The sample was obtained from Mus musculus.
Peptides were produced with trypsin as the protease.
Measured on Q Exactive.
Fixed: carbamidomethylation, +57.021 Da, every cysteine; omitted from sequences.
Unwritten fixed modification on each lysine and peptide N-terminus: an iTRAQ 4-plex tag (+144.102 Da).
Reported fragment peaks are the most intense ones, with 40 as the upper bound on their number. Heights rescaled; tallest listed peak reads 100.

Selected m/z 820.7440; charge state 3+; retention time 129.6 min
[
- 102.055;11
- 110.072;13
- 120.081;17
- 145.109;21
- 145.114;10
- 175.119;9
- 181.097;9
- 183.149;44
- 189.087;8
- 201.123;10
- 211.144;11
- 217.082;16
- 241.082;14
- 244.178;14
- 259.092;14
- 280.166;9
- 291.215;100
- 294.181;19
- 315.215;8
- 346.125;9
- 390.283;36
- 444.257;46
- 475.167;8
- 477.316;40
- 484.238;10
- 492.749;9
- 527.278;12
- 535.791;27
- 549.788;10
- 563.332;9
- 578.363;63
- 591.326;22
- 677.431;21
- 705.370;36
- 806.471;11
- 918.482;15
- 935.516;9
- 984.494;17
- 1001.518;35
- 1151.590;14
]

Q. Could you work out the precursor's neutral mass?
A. Multiplying (m/z − 1.00728) by 3 gives a neutral mass of 2459.210 Da.

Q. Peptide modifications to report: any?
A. Yes (phosphorylation on T8).

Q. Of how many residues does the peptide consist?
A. Residues: 19.

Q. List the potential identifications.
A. VAEFNNVT[Phospho]PLSEEEVTSVK
Probability: 99%
Alternatives: none found

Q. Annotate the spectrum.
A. imm(E) 102.055 | imm(F) 120.081 | cleaved tag 145.109 | int. PL-28 183.149 | int. TS 189.087 | int. LS 201.123 | int. PL 211.144 | int. SE 217.082 | int. EE-18 241.082 | b1 244.178 | int. EE 259.092 | y1 291.215 | b2 315.215 | int. SEE 346.125 | y2 390.283 | b3 444.257 | int. SEEE 475.167 | y3 477.316 | a4 563.332 | y4 578.363 | b4 591.326 | y5 677.431 | b5 705.370 | y6 806.471 | b7 918.482 | y7 935.516 | b8-98 1001.518 | y9 1151.590

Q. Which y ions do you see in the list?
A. y1, y2, y3, y4, y5, y6, y7 and y9.

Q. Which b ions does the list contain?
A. b1, b2, b3, b4, b5 and b7.